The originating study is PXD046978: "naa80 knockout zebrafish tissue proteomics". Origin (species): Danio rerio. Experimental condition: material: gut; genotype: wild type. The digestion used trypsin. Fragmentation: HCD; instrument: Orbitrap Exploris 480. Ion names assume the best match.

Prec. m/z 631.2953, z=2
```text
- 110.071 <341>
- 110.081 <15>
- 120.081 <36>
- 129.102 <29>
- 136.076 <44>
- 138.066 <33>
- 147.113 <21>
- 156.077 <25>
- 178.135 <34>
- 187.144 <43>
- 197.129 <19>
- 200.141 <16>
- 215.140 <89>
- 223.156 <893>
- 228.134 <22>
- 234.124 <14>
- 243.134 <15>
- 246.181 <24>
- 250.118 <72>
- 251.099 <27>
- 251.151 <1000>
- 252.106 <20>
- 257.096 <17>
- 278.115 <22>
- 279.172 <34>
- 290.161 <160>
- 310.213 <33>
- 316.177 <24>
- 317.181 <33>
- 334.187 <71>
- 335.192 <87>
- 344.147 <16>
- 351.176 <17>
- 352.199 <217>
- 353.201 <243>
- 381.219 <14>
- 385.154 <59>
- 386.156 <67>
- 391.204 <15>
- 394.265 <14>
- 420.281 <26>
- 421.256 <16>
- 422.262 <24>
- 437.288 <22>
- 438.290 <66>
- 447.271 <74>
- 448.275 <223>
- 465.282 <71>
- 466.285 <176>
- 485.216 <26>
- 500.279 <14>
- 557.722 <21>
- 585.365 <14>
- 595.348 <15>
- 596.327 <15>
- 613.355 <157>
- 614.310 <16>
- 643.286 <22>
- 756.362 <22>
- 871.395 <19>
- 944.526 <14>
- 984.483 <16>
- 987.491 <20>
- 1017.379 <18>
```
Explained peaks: 156.077 y1 +H, 485.216 y4 +TNN, 643.286 y6 +SA, 756.362 y7 +L, 871.395 y8 +D, 984.483 y9 +L, 278.115 b2 +NY, 391.204 b3 +L, 138.066 y1-H2O, 250.118 a2, 110.071 Imm-H, 136.076 Imm-Y
Best match: NYLDLSATNNH, 0.75